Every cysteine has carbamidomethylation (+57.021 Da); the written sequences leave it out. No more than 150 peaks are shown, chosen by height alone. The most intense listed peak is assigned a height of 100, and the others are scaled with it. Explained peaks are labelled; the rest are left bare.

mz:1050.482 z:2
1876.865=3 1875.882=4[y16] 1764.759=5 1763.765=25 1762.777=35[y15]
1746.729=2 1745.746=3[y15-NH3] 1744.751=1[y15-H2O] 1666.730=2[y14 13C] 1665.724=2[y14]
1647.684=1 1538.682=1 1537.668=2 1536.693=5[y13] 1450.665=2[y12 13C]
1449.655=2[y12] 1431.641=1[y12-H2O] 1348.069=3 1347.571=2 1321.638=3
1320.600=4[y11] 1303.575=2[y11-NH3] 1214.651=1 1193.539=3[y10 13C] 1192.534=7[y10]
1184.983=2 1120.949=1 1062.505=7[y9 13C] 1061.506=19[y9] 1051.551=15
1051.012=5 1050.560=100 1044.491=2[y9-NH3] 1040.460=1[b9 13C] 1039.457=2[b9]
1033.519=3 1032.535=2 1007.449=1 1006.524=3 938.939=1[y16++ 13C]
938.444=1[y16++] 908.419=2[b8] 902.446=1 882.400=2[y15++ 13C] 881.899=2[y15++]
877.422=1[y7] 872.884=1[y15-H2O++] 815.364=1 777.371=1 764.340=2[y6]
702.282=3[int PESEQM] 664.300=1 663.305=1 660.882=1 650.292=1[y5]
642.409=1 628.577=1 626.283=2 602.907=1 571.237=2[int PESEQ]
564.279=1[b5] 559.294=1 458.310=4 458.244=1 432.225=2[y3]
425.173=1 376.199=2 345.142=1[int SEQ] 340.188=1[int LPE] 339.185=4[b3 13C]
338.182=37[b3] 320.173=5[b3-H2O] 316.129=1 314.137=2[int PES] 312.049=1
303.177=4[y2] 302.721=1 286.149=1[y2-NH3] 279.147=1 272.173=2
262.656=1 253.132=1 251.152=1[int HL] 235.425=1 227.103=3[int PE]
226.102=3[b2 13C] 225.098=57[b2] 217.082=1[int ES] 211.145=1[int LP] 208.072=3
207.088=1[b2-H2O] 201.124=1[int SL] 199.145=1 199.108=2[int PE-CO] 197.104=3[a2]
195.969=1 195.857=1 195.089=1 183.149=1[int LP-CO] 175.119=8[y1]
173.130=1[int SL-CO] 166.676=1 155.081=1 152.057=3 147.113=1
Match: SHLPESEQMPSLNSMEQR
Confidence in the match: secure
Runners-up: -
Molecular formula: C85H138N26O32S2; Monoisotopic mass: 2098.9412 Da; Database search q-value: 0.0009; Measured neutral mass: 2098.949 Da

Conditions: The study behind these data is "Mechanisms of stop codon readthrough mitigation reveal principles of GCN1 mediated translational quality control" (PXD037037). Species listed for the study: Caenorhabditis elegans and Homo sapiens. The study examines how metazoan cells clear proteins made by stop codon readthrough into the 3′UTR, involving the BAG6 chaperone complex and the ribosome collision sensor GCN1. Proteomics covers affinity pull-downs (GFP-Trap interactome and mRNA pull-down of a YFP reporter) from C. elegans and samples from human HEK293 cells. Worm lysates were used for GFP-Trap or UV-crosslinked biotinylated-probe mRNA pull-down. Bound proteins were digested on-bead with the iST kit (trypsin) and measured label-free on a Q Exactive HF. Enzyme used for proteolysis: trypsin. Acquisition: HCD on Q Exactive HF.